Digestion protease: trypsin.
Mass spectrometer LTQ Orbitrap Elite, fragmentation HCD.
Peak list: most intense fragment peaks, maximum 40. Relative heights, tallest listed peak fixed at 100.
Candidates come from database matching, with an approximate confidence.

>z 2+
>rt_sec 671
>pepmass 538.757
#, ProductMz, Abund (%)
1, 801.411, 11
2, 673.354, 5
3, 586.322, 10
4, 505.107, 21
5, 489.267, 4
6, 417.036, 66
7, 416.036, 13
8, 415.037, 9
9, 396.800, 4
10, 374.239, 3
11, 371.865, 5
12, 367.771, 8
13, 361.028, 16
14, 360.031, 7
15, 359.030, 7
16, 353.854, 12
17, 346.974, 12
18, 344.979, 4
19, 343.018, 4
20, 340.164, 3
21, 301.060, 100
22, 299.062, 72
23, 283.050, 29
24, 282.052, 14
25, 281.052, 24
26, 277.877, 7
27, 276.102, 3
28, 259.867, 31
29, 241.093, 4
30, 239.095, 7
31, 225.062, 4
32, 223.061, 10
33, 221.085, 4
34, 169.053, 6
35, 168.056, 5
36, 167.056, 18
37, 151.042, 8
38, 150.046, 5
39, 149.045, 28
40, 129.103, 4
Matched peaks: y4 at 374.239, y5 at 489.267, y6 at 586.322, y7 at 673.354, y9 at 801.411, b3 at 276.102, y1-18 at 129.103, b5-64 at 340.164
Leading candidate: AGM[Oxidation]GASPDGVAK [probable]
Modifications: oxidation on M3 | Molecular formula: C43H73N13O17S | Intensity explained: 7% | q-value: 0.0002 | Residues the ladder does not order: A1-M3, G4-A5, G9-K12